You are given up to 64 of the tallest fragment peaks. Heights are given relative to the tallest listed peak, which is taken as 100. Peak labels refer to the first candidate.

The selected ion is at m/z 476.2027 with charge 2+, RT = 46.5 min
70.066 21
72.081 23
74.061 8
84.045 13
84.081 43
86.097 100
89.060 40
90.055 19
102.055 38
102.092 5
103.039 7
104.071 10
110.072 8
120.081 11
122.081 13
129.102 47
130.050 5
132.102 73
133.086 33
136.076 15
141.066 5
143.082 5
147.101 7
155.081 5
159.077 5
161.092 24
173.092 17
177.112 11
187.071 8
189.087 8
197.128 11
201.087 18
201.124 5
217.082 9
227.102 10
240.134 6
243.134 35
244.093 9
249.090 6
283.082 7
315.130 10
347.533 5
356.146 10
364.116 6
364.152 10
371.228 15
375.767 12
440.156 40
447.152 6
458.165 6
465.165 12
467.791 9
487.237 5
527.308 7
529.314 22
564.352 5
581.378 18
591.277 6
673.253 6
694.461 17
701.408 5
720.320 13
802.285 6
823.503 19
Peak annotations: imm(P) 70.07, imm(T) 74.06, imm(E-H2O) 84.05, imm(L/I) 86.10, imm(E) 102.06, y1 132.10, a2 189.09, b2 217.08, y2-H2O 243.13, internal-PEE 356.15, b3 364.12, b4-H2O 447.15, b4 465.17, y4 487.24, b6-H2O 673.25, b7-H2O 802.29
Proposed peptides:
* SEM[+15.9949]TPEEL, probability 95%
Molecular formula: C38H62N8O18S; Theoretical neutral mass: 950.3903 Da; Precursor error: +0.6 ppm; From protein: Small nuclear ribonucleoprotein Sm D2 (SNRPD2, P62316); Location: 9-16; Measured neutral mass: 950.391 Da; Order not shown by the fragments: S1-E2, P5-E7
Probable second peptide in the scan: KELPRPVL/2 at m/z 476.30, with b3 371.23, y5 581.38, y6 694.46, y7 823.50

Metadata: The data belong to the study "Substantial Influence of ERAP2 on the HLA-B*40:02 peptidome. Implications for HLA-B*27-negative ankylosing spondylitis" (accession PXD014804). This sample is of Homo sapiens origin. Experimental condition: strain: HMy2.C1R transfected with HLA-B*40:02; material: B lymphoblastoid cells; extract: HLA class I-bound peptides (W6/32 immunoaffinity, acid elution). Was there a digestion step? No, the peptides were measured without protease treatment. Which instrument and fragmentation? Q Exactive and HCD.